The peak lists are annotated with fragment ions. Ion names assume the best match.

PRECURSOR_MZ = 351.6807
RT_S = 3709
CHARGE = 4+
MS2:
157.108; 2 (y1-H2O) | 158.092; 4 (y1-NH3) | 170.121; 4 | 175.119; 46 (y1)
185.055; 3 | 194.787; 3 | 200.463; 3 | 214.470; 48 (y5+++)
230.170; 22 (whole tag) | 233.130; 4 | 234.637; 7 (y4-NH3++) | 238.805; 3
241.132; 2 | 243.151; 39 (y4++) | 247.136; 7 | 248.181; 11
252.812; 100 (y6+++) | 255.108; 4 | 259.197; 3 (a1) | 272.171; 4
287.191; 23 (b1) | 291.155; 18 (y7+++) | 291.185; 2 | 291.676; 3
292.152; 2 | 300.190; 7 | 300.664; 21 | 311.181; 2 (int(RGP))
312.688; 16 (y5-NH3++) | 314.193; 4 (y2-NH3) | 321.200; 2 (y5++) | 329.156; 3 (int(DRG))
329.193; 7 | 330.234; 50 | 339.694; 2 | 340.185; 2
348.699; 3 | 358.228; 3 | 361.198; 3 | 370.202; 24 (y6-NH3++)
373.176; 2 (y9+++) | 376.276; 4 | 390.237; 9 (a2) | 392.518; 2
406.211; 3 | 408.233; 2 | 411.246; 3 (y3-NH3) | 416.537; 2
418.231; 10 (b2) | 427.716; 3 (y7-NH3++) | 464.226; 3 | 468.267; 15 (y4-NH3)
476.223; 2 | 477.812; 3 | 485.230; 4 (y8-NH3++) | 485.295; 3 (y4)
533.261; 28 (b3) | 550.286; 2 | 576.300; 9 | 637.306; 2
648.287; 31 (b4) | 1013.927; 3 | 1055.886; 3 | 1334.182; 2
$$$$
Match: (+229.16)-GMDDDRGPRR
Probability: 99%
PTMs: a TMT 6/10/11-plex tag on the N-terminus
Theoretical neutral mass: 1402.6938 Da
Mass error: -0.1 ppm
Matched intensity: 71%
Protein: Eukaryotic translation initiation factor 3 subunit A (EIF3A, Q14152)
Protein's organism: Homo sapiens
Neutral mass: 1402.694 Da

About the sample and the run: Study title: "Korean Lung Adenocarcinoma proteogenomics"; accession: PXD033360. Sample species: Homo sapiens. Conditions of this sample: material: lung tissue; clinical group: never-smoker lung adenocarcinoma without EGFR or ALK alteration; extract: tryptic peptides, high-pH reversed-phase fraction, global proteome; fraction: 13. Cleaved with trypsin. Note that the data were acquired on Q Exactive with HCD fragmentation.